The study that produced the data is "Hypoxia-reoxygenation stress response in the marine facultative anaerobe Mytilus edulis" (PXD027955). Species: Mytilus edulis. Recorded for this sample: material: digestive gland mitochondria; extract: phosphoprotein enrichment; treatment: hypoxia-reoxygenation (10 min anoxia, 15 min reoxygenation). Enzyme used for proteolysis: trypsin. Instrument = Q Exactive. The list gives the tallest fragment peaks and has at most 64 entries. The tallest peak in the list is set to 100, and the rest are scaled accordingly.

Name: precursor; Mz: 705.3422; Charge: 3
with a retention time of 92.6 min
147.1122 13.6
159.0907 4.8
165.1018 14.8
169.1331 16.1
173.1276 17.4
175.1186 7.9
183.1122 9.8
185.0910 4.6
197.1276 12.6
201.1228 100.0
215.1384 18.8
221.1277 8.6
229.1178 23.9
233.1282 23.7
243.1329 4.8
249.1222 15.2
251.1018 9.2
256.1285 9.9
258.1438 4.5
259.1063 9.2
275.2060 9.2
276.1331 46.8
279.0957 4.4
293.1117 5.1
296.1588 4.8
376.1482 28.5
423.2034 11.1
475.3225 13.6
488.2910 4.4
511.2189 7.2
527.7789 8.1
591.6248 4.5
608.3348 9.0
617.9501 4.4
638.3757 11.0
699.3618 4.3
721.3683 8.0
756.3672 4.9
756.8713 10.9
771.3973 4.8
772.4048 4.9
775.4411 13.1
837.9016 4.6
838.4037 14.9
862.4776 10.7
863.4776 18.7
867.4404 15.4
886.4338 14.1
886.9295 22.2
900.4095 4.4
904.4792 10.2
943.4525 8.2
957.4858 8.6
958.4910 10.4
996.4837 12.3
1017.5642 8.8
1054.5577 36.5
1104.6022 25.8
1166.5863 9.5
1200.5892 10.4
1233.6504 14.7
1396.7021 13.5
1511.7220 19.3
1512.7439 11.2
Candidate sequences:
#1 DLNPYDYESIEHYSLKK | secure
Modified residues: none | Molecular formula: C96H140N22O32 | Monoisotopic mass: 2113.0004 Da | Precursor mass error: +2.1 ppm | Intensity explained: 42% | Order not shown by the fragments: D1-L2, S14-L15
Peak identities:
201.12	a2
376.15	int. PYD
1104.60	y9
229.12	b2
886.93	y14^2+ isotope
1511.72	y12
1233.65	y10
886.43	y14^2+
475.32	y4
147.11	y1
1396.70	y11
775.44	y6
638.38	y5
904.48	y7
275.21	y2
1017.56	y8
943.45	y15^2+
756.37	y12^2+
837.90	y13^2+